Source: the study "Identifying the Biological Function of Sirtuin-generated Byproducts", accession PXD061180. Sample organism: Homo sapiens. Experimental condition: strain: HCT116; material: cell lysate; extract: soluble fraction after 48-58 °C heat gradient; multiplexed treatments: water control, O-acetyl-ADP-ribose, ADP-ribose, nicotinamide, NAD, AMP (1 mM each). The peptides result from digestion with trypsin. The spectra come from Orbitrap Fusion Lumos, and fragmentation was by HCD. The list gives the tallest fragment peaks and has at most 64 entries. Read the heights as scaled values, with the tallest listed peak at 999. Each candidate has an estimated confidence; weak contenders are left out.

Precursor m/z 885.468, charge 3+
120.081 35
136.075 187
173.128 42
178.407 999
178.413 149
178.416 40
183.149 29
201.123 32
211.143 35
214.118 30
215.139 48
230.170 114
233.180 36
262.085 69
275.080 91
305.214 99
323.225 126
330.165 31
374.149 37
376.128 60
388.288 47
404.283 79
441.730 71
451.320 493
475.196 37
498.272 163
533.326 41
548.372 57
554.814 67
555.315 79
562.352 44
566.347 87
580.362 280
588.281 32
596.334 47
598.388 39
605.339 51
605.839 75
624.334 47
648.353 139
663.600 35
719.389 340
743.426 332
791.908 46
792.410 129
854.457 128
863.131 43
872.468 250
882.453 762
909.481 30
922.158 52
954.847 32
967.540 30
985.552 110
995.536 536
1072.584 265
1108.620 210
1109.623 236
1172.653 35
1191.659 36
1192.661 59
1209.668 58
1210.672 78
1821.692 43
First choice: [TMTpro]-VEDAYILTC[Carbamidomethyl]NVSLEYEK[TMTpro]
Assignment confidence: confident, 99%
Also possible: none in contention
Theoretical neutral mass: 2653.3806 Da; Intensity explained: 64%; From protein: T-complex protein 1 subunit zeta (CCT6A, P40227); Order taken from the database: C9-V11
Explained peaks: Y immonium (136.075); int. SL-CO (173.128); int. SL (201.123); int. NV (214.118); int. LT (215.139); int. TC[Carbamidomethyl] (262.085); int. C[Carbamidomethyl]N (275.080); whole tag (305.214); int. SLE (330.165); int. C[Carbamidomethyl]NV (374.149); int. TC[Carbamidomethyl]N (376.128); b1 (404.283); y1 (451.320); int. TC[Carbamidomethyl]NV (475.196); b2 (533.326); y2-H2O (562.352); y2 (580.362); b3 (648.353); b4 (719.389); y3 (743.426); y4-H2O (854.457); y4 (872.468); b5 (882.453); y5-H2O (967.540); y5 (985.552); b6 (995.536); y6 (1072.584); b7 (1108.620); b7 isotope (1109.623); b8-H2O (1191.659); b8 (1209.668); b8 isotope (1210.672)